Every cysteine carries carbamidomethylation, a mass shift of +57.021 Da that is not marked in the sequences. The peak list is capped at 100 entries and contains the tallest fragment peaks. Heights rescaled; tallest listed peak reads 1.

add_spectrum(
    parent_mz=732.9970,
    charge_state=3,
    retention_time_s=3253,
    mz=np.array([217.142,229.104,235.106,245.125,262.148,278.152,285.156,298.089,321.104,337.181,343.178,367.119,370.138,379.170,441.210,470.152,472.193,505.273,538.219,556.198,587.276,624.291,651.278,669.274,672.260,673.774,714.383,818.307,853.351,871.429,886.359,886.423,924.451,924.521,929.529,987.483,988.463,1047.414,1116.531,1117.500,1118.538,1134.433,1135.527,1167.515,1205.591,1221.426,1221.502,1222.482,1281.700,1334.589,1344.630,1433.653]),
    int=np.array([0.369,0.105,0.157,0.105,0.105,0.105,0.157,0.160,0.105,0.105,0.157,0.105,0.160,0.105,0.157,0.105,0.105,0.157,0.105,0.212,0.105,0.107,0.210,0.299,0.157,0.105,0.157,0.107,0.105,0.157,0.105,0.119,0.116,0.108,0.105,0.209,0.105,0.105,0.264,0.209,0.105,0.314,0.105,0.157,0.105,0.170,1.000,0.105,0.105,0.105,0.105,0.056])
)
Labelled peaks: y6 = 714.38, y8 = 886.42, y9 = 987.48, y10 = 1116.53, y11^2 = 624.29, y12 = 1344.63, b5 = 556.20, b6 = 669.27, b8 = 853.35, b6-H2O = 651.28, b17-NH3^2 = 886.36
Candidate: HCGNSIPSPMETGDSFAYVK (prob. 0.90)
Mods: only the fixed ones
Calculated mass: 2195.9616 Da
Intensity explained: 23%
Bonds covered: 8 of 19
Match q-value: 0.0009

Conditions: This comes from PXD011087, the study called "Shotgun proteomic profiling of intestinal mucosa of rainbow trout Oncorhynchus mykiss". Material from Oncorhynchus mykiss was analysed. The sample: material: posterior intestinal mucosa; treatment: Yersinia ruckeri biotype 1 (CSF007-82) bath exposure; time: 3 days post exposure; extract: FASP tryptic digest. The peptides result from digestion with trypsin. Spectra from TripleTOF 5600.